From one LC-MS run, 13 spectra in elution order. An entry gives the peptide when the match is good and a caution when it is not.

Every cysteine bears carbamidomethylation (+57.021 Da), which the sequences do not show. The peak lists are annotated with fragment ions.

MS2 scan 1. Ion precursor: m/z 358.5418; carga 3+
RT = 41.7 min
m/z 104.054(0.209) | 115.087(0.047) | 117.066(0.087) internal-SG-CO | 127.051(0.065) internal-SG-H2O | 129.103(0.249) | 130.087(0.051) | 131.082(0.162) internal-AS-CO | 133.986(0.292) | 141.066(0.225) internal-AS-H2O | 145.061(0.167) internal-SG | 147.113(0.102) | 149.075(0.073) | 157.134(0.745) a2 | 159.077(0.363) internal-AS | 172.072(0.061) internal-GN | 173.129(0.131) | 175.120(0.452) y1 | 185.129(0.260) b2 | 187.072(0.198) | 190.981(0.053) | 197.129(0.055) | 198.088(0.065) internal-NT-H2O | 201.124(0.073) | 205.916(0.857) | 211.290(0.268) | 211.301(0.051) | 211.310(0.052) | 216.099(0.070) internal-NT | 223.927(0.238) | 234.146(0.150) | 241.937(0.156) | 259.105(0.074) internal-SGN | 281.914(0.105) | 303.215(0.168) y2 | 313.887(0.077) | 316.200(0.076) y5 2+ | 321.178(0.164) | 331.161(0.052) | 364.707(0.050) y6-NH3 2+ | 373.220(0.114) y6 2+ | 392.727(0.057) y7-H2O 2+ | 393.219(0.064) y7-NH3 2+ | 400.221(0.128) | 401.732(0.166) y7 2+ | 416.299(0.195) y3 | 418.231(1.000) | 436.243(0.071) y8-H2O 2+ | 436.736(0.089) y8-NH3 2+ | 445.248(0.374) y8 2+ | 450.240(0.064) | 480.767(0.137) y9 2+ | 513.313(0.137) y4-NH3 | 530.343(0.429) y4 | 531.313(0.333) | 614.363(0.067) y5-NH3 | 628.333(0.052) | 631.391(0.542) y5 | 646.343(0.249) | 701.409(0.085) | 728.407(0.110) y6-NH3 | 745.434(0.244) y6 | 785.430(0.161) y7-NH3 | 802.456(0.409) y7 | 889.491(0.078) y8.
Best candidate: LASGNTNLKR
Chance of being right: 0.99
Other candidates: n/a

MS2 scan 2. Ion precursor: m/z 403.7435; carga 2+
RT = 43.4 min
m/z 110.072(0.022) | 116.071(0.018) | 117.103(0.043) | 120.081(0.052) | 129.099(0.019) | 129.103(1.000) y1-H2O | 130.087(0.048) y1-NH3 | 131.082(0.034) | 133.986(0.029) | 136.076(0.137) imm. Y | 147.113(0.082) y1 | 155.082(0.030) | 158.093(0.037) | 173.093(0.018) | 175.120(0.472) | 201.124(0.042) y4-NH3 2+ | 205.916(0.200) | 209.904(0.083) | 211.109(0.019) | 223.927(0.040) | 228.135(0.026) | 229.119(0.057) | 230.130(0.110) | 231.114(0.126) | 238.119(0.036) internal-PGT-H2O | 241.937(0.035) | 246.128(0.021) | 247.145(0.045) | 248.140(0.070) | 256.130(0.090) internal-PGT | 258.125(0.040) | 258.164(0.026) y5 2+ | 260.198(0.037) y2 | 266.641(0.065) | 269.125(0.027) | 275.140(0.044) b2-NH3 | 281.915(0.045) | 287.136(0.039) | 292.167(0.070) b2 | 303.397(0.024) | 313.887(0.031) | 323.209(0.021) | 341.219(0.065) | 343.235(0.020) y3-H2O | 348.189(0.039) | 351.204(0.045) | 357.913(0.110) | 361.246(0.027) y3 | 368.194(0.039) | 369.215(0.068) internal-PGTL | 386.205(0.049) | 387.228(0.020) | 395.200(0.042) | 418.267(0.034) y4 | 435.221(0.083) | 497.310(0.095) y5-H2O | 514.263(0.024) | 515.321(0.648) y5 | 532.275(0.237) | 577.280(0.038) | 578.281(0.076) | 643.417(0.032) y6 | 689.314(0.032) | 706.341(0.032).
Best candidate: YKPGTLK
Chance of being right: 0.99
Other candidates: n/a

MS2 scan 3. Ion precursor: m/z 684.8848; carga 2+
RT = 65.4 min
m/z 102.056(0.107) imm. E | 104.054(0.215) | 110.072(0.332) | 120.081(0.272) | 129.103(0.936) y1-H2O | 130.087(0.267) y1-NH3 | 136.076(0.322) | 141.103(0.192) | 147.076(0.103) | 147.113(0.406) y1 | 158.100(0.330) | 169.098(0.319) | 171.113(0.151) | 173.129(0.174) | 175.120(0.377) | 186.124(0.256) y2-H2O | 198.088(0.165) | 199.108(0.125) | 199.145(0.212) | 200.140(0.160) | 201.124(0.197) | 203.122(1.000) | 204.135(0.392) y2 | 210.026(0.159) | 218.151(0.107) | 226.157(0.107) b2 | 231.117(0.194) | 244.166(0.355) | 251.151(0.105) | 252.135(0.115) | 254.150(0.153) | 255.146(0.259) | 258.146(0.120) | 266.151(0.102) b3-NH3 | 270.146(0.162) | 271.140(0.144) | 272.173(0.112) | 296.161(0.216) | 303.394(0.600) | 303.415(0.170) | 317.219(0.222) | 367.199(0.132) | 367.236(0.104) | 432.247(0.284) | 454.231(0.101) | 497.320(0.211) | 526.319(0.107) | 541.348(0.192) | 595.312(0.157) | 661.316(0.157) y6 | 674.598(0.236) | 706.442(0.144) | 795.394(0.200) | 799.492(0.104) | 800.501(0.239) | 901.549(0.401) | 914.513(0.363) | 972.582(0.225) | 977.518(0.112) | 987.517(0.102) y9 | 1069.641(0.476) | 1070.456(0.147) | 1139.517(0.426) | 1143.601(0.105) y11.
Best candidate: KPGVVQVVENDGK
Chance of being right: 0.70
Other candidates: n/a

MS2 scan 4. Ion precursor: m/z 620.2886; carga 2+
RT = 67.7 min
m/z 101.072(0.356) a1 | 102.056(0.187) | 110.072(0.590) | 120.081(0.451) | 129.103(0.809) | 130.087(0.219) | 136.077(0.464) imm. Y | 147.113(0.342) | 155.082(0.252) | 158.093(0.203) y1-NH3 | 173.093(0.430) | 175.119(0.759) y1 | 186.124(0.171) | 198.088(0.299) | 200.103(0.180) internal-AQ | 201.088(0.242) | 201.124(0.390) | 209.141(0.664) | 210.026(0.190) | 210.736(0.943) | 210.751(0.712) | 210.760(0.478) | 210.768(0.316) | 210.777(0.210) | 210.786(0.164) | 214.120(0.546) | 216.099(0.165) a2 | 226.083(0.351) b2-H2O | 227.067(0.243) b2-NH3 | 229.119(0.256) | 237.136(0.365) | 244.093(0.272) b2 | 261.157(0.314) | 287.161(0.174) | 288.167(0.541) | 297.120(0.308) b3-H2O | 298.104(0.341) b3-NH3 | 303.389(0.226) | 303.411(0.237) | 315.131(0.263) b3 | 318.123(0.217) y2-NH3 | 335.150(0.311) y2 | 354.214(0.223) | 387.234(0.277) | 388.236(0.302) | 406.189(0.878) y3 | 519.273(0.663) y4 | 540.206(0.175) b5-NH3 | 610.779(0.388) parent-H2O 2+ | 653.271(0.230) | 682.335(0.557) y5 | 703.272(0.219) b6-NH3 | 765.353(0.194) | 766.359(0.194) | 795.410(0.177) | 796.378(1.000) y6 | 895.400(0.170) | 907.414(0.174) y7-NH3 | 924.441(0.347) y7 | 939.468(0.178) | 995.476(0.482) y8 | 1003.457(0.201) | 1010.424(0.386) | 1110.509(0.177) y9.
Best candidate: QDAQNYLACR at M+1
Chance of being right: 0.99
Other candidates: n/a

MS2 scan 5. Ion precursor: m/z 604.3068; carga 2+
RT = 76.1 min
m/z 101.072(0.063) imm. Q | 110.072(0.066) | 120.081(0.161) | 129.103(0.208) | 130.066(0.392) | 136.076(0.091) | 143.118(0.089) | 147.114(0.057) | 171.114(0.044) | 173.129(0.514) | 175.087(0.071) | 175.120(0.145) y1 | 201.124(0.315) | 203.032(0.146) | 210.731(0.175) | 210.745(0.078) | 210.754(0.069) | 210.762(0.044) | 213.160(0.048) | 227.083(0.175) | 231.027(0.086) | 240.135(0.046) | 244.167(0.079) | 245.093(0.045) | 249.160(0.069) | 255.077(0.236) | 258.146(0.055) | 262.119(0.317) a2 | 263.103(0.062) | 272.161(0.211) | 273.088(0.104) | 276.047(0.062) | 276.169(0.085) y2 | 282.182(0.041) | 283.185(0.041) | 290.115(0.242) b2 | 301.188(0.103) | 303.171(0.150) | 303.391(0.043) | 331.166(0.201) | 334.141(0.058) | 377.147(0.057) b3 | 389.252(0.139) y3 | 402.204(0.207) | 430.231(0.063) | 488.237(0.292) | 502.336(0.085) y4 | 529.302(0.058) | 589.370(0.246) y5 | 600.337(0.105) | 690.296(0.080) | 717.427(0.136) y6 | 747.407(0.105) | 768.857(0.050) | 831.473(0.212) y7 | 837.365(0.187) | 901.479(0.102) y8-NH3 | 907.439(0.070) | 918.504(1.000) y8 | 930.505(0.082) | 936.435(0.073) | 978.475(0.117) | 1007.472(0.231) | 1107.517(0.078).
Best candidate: SW(+15.99)SNQSILTR
Chance of being right: 0.75
Other candidates: n/a

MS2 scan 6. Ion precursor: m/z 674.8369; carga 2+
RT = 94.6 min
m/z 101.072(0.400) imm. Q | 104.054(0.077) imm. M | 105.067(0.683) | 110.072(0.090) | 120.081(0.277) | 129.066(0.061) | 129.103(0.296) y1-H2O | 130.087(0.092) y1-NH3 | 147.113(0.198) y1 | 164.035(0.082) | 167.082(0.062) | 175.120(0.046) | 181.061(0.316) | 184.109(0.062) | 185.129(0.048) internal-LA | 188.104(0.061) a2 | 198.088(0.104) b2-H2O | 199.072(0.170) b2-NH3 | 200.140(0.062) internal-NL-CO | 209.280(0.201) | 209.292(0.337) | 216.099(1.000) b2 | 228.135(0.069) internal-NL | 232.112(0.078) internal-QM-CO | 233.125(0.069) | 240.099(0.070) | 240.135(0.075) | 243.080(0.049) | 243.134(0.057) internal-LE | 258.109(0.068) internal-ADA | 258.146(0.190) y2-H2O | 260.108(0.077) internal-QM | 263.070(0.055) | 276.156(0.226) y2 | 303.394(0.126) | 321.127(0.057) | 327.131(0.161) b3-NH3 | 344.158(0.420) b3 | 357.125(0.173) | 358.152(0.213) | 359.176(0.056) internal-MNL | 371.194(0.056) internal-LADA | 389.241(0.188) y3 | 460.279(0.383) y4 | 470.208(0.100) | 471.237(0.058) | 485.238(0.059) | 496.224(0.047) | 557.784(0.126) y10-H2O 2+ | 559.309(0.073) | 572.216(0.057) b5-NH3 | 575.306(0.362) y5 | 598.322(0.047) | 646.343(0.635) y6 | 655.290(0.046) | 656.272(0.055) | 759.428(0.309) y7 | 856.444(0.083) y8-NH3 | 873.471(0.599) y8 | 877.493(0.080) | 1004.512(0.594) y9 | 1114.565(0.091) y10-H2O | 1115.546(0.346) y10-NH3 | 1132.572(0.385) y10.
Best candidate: SQQMNLADALEK at M+1
Chance of being right: 0.99
Other candidates: n/a

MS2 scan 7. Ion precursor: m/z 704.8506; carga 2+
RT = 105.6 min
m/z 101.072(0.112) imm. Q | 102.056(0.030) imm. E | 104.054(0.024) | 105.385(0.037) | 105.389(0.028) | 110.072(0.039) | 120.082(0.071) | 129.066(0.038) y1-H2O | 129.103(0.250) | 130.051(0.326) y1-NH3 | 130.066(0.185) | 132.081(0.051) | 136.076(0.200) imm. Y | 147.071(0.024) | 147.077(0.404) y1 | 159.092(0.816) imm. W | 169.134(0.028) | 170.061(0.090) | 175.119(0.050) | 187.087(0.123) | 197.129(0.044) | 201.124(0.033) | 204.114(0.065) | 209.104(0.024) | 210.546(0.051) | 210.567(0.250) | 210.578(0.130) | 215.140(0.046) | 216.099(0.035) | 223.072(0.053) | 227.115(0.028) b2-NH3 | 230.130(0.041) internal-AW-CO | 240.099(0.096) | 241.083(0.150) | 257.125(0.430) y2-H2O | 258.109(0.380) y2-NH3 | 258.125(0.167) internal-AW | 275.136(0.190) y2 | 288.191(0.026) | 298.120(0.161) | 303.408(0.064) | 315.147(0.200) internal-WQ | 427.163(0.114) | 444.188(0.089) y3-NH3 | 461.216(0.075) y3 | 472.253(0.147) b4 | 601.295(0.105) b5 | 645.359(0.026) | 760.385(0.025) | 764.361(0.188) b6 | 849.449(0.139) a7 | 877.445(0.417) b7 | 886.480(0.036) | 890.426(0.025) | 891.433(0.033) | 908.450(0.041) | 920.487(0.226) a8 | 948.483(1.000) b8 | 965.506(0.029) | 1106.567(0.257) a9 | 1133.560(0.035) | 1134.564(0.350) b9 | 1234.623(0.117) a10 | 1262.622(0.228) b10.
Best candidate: SRIDEYLAWQQ
Chance of being right: 0.99
Other candidates: n/a

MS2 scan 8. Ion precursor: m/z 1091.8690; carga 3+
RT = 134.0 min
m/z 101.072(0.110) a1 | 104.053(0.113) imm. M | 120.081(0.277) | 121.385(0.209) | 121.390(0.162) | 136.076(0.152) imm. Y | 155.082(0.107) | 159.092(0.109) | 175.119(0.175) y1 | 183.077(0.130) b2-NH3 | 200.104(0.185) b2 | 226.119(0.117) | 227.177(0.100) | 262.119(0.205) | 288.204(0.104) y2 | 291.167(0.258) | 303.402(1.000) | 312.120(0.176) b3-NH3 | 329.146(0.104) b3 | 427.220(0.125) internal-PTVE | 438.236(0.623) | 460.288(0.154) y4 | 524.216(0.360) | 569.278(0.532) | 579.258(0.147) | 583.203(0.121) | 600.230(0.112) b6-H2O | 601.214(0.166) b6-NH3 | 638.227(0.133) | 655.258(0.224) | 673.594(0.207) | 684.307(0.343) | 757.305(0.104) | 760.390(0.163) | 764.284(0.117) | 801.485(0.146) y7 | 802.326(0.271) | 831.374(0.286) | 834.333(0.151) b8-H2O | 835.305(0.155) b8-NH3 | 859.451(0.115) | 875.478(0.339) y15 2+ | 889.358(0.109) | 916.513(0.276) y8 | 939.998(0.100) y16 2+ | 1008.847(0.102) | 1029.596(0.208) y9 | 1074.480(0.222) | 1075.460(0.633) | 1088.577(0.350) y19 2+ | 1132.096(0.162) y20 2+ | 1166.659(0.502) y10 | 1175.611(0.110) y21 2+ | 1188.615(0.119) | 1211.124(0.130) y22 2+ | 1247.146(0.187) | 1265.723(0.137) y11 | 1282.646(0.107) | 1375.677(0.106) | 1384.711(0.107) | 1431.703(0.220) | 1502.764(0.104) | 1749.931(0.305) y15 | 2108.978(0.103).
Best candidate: QAESSDYAASSPTVEPQQMVHIDELVATIR at M+1
Chance of being right: 0.99
Other candidates: n/a

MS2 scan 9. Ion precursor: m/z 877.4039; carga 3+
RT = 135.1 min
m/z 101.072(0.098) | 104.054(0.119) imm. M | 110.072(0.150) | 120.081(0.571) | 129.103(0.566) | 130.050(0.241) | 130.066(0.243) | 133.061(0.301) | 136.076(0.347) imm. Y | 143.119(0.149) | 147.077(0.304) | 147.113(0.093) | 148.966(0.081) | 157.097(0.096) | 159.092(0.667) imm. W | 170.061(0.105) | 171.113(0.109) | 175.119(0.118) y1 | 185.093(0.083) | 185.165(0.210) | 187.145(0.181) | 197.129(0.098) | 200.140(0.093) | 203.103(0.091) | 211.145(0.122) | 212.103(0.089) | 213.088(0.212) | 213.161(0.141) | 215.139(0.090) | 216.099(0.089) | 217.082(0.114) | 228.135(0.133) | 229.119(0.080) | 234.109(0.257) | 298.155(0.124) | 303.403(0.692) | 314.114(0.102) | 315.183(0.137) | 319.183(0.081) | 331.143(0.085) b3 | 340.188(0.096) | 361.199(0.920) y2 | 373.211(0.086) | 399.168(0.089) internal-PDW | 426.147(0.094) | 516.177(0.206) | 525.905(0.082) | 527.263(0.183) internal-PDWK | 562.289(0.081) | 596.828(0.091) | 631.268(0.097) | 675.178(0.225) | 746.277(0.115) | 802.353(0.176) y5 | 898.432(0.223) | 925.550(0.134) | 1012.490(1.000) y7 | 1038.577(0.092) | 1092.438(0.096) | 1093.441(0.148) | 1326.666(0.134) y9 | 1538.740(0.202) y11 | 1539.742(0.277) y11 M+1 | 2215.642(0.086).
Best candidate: WGSGEEGMGSIPDWKPIYYDWR at M+1
Chance of being right: 0.90
Other candidates: n/a

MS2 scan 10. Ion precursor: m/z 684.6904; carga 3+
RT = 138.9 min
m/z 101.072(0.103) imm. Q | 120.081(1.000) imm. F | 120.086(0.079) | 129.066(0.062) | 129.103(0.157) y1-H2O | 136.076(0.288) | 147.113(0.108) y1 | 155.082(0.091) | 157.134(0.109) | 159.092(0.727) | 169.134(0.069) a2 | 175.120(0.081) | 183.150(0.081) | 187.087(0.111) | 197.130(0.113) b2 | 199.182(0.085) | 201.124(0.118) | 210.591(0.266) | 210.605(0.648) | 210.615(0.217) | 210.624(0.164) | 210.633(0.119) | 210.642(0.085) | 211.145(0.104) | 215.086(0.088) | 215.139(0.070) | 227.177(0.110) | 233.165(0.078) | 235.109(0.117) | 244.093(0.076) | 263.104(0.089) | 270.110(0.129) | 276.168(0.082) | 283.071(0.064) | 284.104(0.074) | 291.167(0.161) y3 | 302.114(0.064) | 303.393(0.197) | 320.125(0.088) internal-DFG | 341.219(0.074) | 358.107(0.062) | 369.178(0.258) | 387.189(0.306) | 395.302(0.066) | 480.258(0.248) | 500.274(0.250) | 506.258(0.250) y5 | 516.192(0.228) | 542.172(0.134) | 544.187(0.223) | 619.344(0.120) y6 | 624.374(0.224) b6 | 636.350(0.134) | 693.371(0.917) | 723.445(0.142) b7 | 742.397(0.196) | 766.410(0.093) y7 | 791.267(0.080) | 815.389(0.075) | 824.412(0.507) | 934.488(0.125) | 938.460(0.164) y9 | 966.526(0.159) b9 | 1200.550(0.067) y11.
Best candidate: VPLLSNVQDFGDFLSQSGK at M+1
Chance of being right: 0.99
Other candidates: n/a

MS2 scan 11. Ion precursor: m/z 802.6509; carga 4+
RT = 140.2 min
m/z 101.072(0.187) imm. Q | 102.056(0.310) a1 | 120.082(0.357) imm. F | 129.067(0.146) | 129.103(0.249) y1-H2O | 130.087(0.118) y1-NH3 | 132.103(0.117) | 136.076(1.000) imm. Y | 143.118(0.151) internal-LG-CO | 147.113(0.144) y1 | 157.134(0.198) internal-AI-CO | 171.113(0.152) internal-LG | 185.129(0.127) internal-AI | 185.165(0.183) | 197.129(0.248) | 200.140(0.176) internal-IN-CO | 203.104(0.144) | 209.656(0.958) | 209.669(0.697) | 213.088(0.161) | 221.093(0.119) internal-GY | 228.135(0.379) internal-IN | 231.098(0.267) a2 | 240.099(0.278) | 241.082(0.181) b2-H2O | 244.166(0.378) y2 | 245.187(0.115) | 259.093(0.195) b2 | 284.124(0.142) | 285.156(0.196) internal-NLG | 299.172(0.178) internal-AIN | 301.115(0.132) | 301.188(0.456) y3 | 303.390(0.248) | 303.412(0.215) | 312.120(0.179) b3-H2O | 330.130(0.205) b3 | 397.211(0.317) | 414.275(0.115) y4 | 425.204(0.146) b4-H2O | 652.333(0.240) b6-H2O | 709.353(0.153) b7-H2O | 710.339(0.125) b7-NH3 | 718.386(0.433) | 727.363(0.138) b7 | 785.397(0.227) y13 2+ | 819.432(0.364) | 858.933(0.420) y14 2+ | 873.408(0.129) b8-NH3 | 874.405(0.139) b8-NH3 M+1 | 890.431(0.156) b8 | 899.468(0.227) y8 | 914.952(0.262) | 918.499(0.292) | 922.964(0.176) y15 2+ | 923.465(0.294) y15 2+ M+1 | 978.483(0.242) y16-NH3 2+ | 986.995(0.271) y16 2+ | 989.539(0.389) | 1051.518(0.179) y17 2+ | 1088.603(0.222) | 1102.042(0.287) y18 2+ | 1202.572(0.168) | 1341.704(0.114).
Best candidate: EEAINLGYLTEQQFNDWVRPEQMLGPK at M+2
Chance of being right: 0.99
Other candidates: n/a

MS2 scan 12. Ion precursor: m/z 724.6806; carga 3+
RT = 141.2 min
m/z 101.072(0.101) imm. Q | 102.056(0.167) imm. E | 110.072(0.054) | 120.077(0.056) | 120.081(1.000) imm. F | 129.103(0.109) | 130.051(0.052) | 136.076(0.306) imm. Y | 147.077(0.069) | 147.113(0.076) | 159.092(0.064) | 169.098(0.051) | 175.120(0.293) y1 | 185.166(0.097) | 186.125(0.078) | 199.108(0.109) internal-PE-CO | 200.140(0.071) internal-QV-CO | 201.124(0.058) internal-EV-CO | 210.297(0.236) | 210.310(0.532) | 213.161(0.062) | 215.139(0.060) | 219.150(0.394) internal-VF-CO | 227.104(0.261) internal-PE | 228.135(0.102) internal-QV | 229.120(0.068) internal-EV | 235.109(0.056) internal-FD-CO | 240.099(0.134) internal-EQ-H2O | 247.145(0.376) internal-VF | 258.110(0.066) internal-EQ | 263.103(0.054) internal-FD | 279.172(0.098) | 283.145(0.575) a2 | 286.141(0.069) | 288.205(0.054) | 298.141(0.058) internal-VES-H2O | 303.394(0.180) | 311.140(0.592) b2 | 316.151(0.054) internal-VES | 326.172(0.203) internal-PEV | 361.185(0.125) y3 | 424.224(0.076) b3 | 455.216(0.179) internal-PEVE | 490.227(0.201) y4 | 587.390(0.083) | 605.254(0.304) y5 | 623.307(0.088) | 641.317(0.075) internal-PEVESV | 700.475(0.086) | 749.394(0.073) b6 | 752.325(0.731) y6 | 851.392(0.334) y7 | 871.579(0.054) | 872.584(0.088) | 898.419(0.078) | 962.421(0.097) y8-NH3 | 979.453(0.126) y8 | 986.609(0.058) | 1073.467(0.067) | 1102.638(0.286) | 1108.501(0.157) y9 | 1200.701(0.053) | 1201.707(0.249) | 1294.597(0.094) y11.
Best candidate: FYIPEVESVEQVFDEADR
Chance of being right: 0.99
Other candidates: n/a

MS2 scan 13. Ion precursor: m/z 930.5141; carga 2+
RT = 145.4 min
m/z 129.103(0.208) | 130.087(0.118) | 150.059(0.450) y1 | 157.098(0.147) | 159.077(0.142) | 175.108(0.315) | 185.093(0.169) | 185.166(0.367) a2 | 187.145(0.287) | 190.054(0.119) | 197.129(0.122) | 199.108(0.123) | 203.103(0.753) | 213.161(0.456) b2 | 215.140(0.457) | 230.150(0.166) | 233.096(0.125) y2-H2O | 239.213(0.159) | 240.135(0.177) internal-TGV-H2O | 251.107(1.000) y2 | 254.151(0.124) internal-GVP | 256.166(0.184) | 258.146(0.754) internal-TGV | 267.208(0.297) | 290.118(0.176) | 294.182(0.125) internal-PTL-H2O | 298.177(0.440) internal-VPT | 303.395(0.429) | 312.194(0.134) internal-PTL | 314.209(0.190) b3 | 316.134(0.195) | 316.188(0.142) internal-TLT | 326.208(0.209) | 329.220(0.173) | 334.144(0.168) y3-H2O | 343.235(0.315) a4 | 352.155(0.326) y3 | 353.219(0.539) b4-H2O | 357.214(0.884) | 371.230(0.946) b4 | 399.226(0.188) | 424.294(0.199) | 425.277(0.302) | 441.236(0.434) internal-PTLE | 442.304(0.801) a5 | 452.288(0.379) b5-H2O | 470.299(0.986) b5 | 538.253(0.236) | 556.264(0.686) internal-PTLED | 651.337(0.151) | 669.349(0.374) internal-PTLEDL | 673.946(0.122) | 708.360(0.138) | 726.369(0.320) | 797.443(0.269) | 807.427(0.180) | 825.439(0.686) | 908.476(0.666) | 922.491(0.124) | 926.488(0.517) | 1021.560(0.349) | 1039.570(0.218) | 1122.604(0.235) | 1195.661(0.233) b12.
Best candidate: VLTGVPTLEDLGVTLTTM
Chance of being right: 0.90
Other candidates: n/a

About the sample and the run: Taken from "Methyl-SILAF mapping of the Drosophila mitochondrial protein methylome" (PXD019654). Species: Drosophila melanogaster. For digestion, trypsin was used. Fragmentation: HCD.